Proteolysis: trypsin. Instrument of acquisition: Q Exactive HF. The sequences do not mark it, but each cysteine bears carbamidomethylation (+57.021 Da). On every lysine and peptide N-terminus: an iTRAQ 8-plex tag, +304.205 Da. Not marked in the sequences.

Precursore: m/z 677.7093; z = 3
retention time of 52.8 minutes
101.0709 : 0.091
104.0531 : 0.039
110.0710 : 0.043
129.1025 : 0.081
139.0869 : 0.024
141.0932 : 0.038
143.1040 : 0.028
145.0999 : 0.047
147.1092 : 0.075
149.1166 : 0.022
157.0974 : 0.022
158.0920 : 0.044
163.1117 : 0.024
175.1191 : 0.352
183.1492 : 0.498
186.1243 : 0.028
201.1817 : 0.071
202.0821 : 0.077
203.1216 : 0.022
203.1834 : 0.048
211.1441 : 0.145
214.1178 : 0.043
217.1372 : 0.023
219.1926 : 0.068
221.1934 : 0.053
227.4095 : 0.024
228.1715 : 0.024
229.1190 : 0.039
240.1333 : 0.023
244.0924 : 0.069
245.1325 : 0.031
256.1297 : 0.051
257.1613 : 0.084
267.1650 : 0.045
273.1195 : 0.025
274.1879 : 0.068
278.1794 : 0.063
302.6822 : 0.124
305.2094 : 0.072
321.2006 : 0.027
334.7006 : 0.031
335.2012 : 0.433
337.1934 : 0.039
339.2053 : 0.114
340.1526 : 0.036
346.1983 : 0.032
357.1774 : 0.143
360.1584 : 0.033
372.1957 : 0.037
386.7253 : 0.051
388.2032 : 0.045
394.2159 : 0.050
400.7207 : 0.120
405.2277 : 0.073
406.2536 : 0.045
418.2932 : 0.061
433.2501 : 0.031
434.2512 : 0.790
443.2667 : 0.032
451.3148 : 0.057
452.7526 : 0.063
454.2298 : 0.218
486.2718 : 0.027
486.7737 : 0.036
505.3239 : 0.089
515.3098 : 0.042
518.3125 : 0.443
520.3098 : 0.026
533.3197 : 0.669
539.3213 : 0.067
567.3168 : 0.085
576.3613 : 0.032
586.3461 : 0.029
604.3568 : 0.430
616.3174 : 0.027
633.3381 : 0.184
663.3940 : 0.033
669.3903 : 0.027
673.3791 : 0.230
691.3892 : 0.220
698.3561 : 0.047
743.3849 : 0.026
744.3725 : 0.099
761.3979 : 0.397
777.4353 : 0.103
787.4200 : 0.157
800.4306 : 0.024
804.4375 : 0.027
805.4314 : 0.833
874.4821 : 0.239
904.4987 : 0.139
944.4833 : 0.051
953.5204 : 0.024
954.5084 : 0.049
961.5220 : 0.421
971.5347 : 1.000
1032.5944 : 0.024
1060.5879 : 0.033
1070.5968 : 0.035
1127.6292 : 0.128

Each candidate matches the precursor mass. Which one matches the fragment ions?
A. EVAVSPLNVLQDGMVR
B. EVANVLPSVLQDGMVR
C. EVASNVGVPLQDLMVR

C fits best. Matched ions (b and y): 7 for A, 7 for B and 20 for C.

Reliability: confident
Annotated peaks: {"Imm-Q": 101.0709, "Imm-M": 104.0531, "int. VG-CO": 129.1025, "int. VG": 157.0974, "y1-NH3": 158.0920, "y1": 175.1191, "int. PL-CO": 183.1492, "int. NV-CO": 186.1243, "int. SN": 202.0821, "y3^2": 203.1216, "int. PL": 211.1441, "int. NV": 214.1178, "int. LM-CO": 217.1372, "int. DL": 229.1190, "int. QD": 244.0924, "int. LM": 245.1325, "y2-NH3": 257.1613, "int. ASN": 273.1195, "y2": 274.1879, "int. PLQ": 339.2053, "int. LQD": 357.1774, "int. DLM": 360.1584, "y6-H2O^2": 372.1957, "y3-NH3": 388.2032, "y3": 405.2277, "a1": 406.2536, "b1": 434.2512, "int. PLQD": 454.2298, "y8^2": 486.2718, "a2": 505.3239, "b2-H2O": 515.3098, "y4": 518.3125, "b2": 533.3197, "int. PLQDL": 567.3168, "a3": 576.3613, "b3-H2O": 586.3461, "b3": 604.3568, "y5-NH3": 616.3174, "y5": 633.3381, "a4": 663.3940, "b4-H2O": 673.3791, "b4": 691.3892, "int. PLQDLM": 698.3561, "y6-H2O": 743.3849, "y6-NH3": 744.3725, "y6": 761.3979, "a5": 777.4353, "b5-H2O": 787.4200, "b5": 805.4314, "y7": 874.4821, "b6": 904.4987, "b7-NH3": 944.4833, "y8-H2O": 953.5204, "y8-NH3": 954.5084, "b7": 961.5220, "y8": 971.5347, "a8": 1032.5944, "b8": 1060.5879, "y9": 1070.5968, "y10": 1127.6292}